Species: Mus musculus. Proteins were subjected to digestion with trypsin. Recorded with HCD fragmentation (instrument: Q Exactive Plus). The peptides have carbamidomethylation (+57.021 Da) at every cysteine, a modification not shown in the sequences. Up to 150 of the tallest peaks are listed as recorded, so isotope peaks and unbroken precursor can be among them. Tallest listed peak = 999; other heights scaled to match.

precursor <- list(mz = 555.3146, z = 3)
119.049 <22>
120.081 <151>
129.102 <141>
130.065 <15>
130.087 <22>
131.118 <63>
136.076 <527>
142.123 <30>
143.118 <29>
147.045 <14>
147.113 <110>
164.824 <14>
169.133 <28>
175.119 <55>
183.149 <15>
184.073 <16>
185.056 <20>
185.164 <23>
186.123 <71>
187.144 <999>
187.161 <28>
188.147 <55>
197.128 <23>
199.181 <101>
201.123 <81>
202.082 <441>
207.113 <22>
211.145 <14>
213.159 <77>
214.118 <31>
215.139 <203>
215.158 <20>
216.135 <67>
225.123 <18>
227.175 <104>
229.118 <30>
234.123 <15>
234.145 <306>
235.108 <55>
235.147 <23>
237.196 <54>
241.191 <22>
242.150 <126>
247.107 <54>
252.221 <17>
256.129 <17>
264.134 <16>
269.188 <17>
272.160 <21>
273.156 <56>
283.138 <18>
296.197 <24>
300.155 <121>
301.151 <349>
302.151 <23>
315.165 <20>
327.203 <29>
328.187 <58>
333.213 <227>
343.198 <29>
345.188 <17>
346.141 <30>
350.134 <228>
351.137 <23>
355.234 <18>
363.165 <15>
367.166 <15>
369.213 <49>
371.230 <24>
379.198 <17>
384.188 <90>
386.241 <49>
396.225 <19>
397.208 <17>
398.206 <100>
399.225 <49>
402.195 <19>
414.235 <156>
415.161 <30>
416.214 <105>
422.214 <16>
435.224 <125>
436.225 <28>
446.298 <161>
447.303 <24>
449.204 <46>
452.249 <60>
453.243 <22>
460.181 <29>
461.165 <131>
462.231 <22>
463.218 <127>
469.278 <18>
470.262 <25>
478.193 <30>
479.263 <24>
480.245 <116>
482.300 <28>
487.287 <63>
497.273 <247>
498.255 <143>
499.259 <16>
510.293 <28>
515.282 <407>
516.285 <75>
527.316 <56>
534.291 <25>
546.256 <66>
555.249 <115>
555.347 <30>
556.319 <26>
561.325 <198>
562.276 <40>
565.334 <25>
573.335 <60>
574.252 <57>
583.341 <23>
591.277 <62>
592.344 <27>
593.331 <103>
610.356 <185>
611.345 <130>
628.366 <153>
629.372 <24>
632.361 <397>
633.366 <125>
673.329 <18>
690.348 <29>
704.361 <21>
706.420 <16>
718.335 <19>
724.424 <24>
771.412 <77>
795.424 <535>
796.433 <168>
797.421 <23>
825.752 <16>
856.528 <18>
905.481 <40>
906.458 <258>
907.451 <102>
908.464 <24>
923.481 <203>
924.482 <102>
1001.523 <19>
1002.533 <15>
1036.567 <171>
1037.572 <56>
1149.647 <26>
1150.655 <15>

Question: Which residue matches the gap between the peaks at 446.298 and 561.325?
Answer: The step is 115.027; aspartate (D) has residue mass 115.027 and matches it.

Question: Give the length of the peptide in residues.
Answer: Residue count: 15.

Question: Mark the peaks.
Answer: 147.11 [y1], 234.15 [y2], 333.21 [y3], 446.30 [y4], 561.33 [y5], 632.36 [y6], 795.42 [y7], 923.48 [y8], 1036.57 [y9], 1149.65 [y10], 215.14 [b2], 416.21 [b4], 515.28 [b5], 628.37 [b6], 129.10 [y1-H2O], 130.09 [y1-NH3], 216.14 [y2-H2O], 272.16 [y5-H2O++], 906.46 [y8-NH3], 453.24 [y8-H2O++], 197.13 [b2-H2O], 398.21 [b4-H2O], 497.27 [b5-H2O], 498.26 [b5-NH3], 610.36 [b6-H2O], 611.35 [b6-NH3], 724.42 [b7-NH3], 187.14 [a2], 487.29 [a5], 184.07 [int(SN-H2O)], 185.16 [int(VL-CO)], 186.12 [int(NV-CO)], 199.18 [int(LL-CO)], 201.12 [int(IS)], 202.08 [int(SN)], 207.11 [int(YA-CO)], 213.16 [int(VL)], 214.12 [int(NV)], 227.18 [int(LL)], 229.12 [int(DI)], 235.11 [int(YA)], 242.15 [int(LQ)], 283.14 [int(SNV-H2O)], 300.16 [int(ADI)], 301.15 [int(SNV)], 315.17 [int(ISN)], 327.20 [int(NVL)], 328.19 [int(DIV)], 350.13 [int(YAD)], 355.23 [int(LLQ)], 363.17 [int(QYA)], 399.23 [int(ADIV)], 414.24 [int(ISNV)], 463.22 [int(YADI)], 478.19 [int(QYAD)], 136.08 [imm(Y)], 188.15 [a2 M+1], 235.15 [y2 M+1], 351.14 [int(YAD) M+1], 447.30 [y4 M+1], 499.26 [b5-NH3 M+1], 516.29 [b5 M+1], 629.37 [b6 M+1], 633.37 [y6 M+1], 796.43 [y7 M+1], 924.48 [y8 M+1], 1037.57 [y9 M+1], 1150.66 [y10 M+1]

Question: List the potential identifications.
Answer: TISNVLLQYADIVSK, confident, 99%

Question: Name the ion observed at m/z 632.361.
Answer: m/z 632.361 is y6: the last 6 residues (ADIVSK), charge 1+.

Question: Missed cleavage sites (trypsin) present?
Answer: Zero missed sites.